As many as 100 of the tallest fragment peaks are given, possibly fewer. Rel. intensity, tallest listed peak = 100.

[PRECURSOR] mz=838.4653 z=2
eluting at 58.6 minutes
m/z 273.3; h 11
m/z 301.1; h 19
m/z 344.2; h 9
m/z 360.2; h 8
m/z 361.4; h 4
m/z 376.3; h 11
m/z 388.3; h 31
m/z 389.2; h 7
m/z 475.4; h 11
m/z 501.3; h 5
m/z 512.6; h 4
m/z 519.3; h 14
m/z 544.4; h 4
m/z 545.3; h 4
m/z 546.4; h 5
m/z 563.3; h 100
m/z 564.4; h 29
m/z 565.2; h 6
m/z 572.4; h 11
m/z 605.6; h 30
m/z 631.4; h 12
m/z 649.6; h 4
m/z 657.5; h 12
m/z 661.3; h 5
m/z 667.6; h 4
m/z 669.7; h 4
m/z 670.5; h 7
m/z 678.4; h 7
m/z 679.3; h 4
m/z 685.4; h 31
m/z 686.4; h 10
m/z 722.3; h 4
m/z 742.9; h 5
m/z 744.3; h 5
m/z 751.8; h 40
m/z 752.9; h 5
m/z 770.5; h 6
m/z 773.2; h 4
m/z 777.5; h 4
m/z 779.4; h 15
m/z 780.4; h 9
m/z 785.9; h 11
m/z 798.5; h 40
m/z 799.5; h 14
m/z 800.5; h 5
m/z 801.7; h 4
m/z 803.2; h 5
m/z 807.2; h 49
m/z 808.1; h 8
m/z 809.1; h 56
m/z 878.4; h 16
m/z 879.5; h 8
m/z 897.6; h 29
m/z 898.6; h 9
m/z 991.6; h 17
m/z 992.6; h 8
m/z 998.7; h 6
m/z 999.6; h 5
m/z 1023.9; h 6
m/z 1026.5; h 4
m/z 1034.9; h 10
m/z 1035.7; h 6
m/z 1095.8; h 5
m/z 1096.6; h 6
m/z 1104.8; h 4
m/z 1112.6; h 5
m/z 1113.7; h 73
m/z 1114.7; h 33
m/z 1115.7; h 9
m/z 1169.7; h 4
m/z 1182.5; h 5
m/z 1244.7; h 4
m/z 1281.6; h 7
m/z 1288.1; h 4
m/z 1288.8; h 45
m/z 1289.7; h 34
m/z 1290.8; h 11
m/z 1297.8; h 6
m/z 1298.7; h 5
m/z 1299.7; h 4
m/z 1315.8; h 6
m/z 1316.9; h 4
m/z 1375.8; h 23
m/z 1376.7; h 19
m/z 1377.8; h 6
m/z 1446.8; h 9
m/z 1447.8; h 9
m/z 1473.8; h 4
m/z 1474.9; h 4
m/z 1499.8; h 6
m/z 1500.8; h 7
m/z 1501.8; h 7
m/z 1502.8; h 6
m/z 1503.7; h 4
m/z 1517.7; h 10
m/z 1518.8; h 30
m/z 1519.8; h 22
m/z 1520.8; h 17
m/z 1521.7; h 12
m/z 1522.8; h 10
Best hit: [TMT6plex]-ASPSLLVTDTTWR (near certain)
Molecular formula: C72[13C]4H123N18[15N]O23
Calculated monoisotopic mass: 1674.9144 Da
Precursor mass error: +1.0 ppm
Cleavages seen: 10 of 12
From protein: Pyruvate carboxylase (PCAL00307_LOCUS7066, A0A7S3ZRU9)
Species: Pelagomonas calceolata
Observed mass: 1674.916 Da
Ion assignments: {"y4": 563.3, "y5": 678.4, "y6": 779.4, "y7": 878.4, "y8": 991.6, "y11": 1288.8, "y12": 1375.8, "b1": 301.1, "b2": 388.3, "b4": 572.4, "b5": 685.4, "b6": 798.5, "b7": 897.6, "b8": 998.7, "b9": 1113.7, "b11": 1315.8, "b12": 1501.8, "y2-NH3": 344.2, "y4-H2O": 545.3, "y4-NH3": 546.4, "y5-NH3": 661.3, "b5-H2O": 667.6, "b9-H2O": 1095.8, "b11-H2O": 1297.8, "a1": 273.3, "a2": 360.2, "a4": 544.4, "a6": 770.5, "b2 isotope": 389.2, "y4 isotope": 564.4, "y5 isotope": 679.3, "b5 isotope": 686.4, "y6 isotope": 780.4, "b6 isotope": 799.5, "y7 isotope": 879.5, "b7 isotope": 898.6, "y8 isotope": 992.6, "b8 isotope": 999.6, "b9 isotope": 1114.7, "y11 isotope": 1289.7, "b11-H2O isotope": 1298.7, "b11 isotope": 1316.9, "y12 isotope": 1376.7, "b12 isotope": 1502.8}

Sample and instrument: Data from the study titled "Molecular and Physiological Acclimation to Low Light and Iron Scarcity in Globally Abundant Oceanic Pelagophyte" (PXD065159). The sample material stems from Pelagomonas calceolata. Proteins were proteolysed with trypsin. The measurements used LTQ Orbitrap Velos as the mass spectrometer and CID for fragmentation. Fragment masses are of low resolution, good to about 0.5 m/z.